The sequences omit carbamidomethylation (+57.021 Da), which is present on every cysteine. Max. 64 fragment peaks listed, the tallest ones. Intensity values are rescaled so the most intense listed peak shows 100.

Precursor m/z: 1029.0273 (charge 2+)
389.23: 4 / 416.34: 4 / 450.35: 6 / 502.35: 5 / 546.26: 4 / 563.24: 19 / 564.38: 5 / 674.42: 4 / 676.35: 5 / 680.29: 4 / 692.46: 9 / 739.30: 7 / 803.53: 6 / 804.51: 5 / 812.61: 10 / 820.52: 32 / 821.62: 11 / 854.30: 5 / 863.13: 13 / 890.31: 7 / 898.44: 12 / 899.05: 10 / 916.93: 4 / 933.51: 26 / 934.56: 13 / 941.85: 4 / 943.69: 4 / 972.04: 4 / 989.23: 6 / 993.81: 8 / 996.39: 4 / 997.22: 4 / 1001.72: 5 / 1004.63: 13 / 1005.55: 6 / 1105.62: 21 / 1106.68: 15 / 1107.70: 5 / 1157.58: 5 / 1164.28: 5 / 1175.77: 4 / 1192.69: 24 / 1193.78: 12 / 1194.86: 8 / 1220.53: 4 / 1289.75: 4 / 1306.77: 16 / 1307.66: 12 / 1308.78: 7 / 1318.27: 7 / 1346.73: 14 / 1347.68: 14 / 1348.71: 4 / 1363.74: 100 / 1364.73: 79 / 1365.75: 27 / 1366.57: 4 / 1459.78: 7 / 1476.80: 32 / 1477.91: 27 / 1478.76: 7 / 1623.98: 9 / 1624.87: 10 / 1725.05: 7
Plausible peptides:
* TCIGVTTVLSM(ox)TTLMIGSR (40%)
* TCIGVTTVLSMTTLM(ox)IGSR (5%)
The fragments leave the site open.
Peaks accounted for, assuming the first: y5-NH3 = 546.26, y5 = 563.24, y5+i = 564.38, y6 = 676.35, y17^2 = 898.44, a10 = 1004.63, y12-H2O = 1306.77, y12-H2O+i = 1307.66, b13-H2O = 1363.74, b13-H2O+i = 1364.73, b14-H2O = 1476.80, b14-H2O+i = 1477.91

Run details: The sample was obtained from Gallus gallus. Sample conditions: material: spermatozoa. Peptides were generated by digestion with trypsin. The experiment used LTQ Orbitrap Velos as its mass spectrometer. Fragment masses are of low resolution, good to about 0.5 m/z.